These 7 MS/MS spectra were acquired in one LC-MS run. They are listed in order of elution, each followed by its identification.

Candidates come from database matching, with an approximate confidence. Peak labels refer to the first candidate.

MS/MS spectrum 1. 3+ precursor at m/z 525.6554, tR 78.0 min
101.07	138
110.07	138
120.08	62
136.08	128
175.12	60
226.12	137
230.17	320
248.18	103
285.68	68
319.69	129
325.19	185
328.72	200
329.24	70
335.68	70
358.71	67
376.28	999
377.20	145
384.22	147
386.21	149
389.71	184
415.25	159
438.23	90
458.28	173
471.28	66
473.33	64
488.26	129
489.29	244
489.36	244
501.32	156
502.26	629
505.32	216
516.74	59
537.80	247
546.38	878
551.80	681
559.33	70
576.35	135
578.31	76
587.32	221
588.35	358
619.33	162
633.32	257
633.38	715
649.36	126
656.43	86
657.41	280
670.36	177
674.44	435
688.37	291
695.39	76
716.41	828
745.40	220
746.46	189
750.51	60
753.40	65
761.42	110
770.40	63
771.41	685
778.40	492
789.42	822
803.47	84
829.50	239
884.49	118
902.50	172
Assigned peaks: {"101.07": "Imm-Q", "230.17": "whole tag", "376.28": "y1", "471.28": "b3-H2O", "489.29": "b3", "505.32": "y2", "559.33": "y3-NH3", "576.35": "y3", "588.35": "b4", "633.38": "y4", "716.41": "b5", "746.46": "y5", "829.50": "b6"}
Putative IDs:
1. (tmt)-ASTVQILGAEK(tmt)	0.99
Theoretical neutral mass: 1573.9445 Da
Observed mass: 1573.944 Da
Termini: one end was not made by the enzyme

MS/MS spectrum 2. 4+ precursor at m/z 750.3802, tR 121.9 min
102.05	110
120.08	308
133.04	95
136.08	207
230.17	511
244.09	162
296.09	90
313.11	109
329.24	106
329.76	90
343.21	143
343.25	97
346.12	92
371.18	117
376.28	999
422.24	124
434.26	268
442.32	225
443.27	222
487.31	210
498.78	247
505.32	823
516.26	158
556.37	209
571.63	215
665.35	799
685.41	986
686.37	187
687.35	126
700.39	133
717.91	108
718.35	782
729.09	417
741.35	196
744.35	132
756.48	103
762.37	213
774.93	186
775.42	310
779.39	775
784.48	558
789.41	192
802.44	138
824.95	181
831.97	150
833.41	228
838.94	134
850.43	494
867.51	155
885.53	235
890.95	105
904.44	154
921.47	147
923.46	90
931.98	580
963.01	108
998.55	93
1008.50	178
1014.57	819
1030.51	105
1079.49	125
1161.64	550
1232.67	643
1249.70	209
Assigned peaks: {"102.05": "Imm-E", "120.08": "Imm-F", "133.04": "Imm-C(cam)", "230.17": "whole tag", "346.12": "internal ANC(cam)", "376.28": "y1", "487.31": "y2-H2O", "505.32": "y2", "665.35": "y3", "700.39": "b11-H2O 2+", "762.37": "y4-NH3", "779.39": "y4", "789.41": "b12 2+", "833.41": "y5-NH3", "838.94": "b13 2+", "850.43": "y5", "904.44": "y6-NH3", "921.47": "y6", "923.46": "b15-NH3 2+", "931.98": "b15 2+", "1008.50": "y7", "1030.51": "b17-H2O 2+"}
Putative IDs:
1. LVNEVTEFAK(tmt)GC(cam)VADQSAANC(cam)EK(tmt)	0.90
Theoretical neutral mass: 2997.4942 Da
Observed mass: 2997.492 Da

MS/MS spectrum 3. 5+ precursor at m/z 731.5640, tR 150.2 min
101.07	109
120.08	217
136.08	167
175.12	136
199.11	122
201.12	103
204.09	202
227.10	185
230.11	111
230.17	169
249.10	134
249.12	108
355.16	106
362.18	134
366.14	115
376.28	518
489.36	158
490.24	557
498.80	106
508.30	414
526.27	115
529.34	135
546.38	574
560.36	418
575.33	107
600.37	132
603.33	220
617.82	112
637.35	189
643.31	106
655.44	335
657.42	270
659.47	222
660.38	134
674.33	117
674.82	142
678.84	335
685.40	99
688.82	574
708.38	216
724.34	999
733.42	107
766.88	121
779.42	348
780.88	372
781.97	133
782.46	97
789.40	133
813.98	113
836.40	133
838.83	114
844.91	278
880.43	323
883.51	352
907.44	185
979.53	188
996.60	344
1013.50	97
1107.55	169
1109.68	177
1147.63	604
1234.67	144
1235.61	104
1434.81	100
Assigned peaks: {"101.07": "Imm-Q", "120.08": "Imm-F", "175.12": "y1", "230.17": "whole tag", "508.30": "y4", "526.27": "b7-H2O 2+", "617.82": "y12 2+", "637.35": "y5", "657.42": "a4", "685.40": "b4", "688.82": "b9 2+", "708.38": "y6", "724.34": "b10 2+", "779.42": "y7", "780.88": "b11 2+", "836.40": "b12-NH3 2+", "844.91": "b12 2+", "880.43": "b13 2+", "979.53": "y9", "1147.63": "y11", "1234.67": "y12"}
Putative IDs:
1. (tmt)-LDNLHSC(cam)FC(cam)ALQALIDSC(cam)ASPASLAAEPHVR isolated at M+1	0.90
Theoretical neutral mass: 3651.7799 Da
Observed mass: 3652.784 Da (M+1 peak)

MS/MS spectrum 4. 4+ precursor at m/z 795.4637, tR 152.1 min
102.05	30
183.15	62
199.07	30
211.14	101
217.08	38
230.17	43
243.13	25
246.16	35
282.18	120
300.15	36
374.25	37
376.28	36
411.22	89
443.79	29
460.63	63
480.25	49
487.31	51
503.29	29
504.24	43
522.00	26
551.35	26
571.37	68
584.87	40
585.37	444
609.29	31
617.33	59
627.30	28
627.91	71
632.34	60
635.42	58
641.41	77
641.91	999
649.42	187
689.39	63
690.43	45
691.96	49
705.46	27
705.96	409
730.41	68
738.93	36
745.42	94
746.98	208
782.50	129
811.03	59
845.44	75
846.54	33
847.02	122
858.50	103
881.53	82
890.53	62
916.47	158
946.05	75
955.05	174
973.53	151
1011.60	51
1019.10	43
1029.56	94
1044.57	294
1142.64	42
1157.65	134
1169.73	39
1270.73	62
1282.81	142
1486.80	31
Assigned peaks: {"102.05": "Imm-E", "230.17": "whole tag", "246.16": "y2", "282.18": "internal PLA", "300.15": "internal LAD", "411.22": "internal PLAE", "504.24": "y4", "551.35": "b6 2+", "617.33": "y5", "627.30": "internal PLAESE", "649.42": "b8 2+", "705.96": "b9 2+", "730.41": "y6", "811.03": "b11 2+", "845.44": "y7", "846.54": "b12 2+", "916.47": "y8", "1019.10": "b15 2+", "1029.56": "y9", "1142.64": "y10"}
Putative IDs:
1. (tmt)-KGLK(tmt)ESPVIPLAESELLADILEEAR	0.98
Theoretical neutral mass: 3177.8266 Da
Observed mass: 3177.826 Da

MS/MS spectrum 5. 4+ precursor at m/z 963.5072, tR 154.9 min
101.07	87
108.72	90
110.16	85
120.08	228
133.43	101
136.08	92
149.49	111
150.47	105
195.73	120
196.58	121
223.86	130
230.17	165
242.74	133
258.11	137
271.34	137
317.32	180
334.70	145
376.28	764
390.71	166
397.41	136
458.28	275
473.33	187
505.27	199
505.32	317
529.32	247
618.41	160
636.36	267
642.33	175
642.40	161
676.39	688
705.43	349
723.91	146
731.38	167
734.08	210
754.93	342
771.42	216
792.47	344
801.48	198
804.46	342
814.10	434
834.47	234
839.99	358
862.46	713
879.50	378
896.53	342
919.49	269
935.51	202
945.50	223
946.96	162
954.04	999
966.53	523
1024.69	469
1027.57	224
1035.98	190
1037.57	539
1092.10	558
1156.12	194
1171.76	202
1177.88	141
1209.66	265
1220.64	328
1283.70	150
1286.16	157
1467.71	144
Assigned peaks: {"101.07": "Imm-Q", "120.08": "Imm-F", "136.08": "Imm-Y", "230.17": "whole tag", "258.11": "internal EQ", "376.28": "y1", "505.32": "y2", "618.41": "y3", "636.36": "b12 3+", "705.43": "y4", "754.93": "b8 2+", "792.47": "y5", "804.46": "b9 2+", "814.10": "b16 3+", "839.99": "b10 2+", "862.46": "y6-NH3", "879.50": "y6", "896.53": "b11 2+", "954.04": "b12 2+", "966.53": "y7", "1027.57": "b13 2+", "1037.57": "y8", "1092.10": "b14 2+", "1156.12": "b15 2+", "1209.66": "y10", "1220.64": "b16 2+", "1286.16": "b17 2+"}
Putative IDs:
1. DIK(tmt)EK(tmt)LC(cam)YVALDFEQEMATAASSSSLEK(tmt)	0.99
Theoretical neutral mass: 3849.9989 Da
Observed mass: 3850.000 Da

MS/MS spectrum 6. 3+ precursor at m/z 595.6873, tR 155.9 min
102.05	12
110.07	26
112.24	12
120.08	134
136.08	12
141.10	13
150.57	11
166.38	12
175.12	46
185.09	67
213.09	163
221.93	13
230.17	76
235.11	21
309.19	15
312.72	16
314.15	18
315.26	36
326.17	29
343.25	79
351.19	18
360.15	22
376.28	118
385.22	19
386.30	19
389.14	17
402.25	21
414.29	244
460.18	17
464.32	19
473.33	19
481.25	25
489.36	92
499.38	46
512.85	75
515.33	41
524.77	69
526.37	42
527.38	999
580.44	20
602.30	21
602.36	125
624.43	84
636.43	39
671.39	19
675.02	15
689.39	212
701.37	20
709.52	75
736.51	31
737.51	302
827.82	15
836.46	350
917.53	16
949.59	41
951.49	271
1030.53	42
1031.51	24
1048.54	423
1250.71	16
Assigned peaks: {"120.08": "Imm-F", "175.12": "y1", "185.09": "internal PN(deam)-CO", "213.09": "internal PN(deam)", "230.17": "whole tag", "235.11": "internal FS", "315.26": "a1", "326.17": "internal LPN(deam)", "343.25": "b1", "360.15": "internal PN(deam)F", "385.22": "y3-NH3", "386.30": "a2", "402.25": "y3", "414.29": "b2", "499.38": "a3", "515.33": "y4", "524.77": "y9 2+", "527.38": "b3", "602.36": "y5", "624.43": "b4", "671.39": "y6-H2O", "689.39": "y6", "709.52": "a5", "737.51": "b5", "836.46": "y7", "949.59": "b7", "951.49": "y8", "1030.53": "y9-H2O", "1031.51": "y9-NH3", "1048.54": "y9"}
Putative IDs:
1. (tmt)-IALPLPN(deam)FSSLNLR	0.99
Theoretical neutral mass: 1784.0399 Da
Observed mass: 1784.040 Da

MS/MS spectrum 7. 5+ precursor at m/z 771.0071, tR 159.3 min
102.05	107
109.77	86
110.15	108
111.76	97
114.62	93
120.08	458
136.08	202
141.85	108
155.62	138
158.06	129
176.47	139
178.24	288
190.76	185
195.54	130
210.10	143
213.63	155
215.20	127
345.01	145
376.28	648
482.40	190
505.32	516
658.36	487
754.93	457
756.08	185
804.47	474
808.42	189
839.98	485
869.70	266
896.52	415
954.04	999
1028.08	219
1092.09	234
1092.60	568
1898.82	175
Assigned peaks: {"102.05": "Imm-E", "120.08": "Imm-F", "136.08": "Imm-Y", "376.28": "y1", "505.32": "y2", "754.93": "b8 2+", "804.47": "b9 2+", "839.98": "b10 2+", "896.52": "b11 2+", "954.04": "b12 2+", "1092.09": "b14 2+", "1092.60": "b14 2+ 13C"}
Putative IDs:
1. DIK(tmt)EK(tmt)LC(cam)YVALDFEQEMATAASSSSLEK(tmt)	0.90
Theoretical neutral mass: 3849.9989 Da
Observed mass: 3849.999 Da

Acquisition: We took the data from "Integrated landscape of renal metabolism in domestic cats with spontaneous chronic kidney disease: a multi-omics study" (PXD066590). organism=Felis catus. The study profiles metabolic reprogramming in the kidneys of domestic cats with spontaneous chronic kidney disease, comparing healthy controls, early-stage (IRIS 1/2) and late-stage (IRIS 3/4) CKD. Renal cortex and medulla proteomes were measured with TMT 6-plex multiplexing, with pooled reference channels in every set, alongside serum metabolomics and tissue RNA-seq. Conditions of this sample: material: kidney medulla. Proteins were cut into peptides with trypsin. Instrument of acquisition: Orbitrap Fusion Lumos.